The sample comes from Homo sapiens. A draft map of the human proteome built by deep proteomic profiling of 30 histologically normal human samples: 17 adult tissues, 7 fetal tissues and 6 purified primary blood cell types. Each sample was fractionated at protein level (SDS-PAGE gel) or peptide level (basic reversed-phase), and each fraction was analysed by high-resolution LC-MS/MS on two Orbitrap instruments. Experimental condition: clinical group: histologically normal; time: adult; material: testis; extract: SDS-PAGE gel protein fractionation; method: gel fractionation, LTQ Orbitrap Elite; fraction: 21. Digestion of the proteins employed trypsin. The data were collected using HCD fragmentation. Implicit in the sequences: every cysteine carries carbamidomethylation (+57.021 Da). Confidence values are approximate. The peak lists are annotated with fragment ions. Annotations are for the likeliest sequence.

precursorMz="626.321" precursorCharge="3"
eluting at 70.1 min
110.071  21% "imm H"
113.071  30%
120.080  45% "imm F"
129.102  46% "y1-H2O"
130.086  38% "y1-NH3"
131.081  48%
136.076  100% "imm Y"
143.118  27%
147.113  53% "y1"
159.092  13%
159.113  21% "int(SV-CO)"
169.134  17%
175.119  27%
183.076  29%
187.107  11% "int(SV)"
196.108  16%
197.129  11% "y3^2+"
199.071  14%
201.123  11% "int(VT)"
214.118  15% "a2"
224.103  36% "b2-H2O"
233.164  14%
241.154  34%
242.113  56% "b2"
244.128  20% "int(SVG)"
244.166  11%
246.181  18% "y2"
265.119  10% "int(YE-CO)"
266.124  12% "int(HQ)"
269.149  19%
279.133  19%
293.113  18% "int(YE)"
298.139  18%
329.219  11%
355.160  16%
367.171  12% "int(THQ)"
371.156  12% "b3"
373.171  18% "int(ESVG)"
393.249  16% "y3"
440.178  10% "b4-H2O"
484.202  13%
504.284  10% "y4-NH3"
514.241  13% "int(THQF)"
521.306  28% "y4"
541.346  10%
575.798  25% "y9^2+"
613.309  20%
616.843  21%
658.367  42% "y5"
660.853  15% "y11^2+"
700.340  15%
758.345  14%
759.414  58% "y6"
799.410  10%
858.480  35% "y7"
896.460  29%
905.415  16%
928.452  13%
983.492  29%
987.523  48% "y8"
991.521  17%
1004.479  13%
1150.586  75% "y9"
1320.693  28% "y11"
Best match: (+42.01)-AQESVGIYEVTHQFVK (99%)
Calculated mass: 1875.9367 Da
Bonds covered: 12 of 15
Protein match: CXXC motif containing zinc binding protein (CZIB, Q9NWV4)
Position in protein: 144-159
Protein's organism: Homo sapiens
Measured neutral mass: 1875.941 Da
Order taken from the database: A1-Q2, S4-V5, G6-I7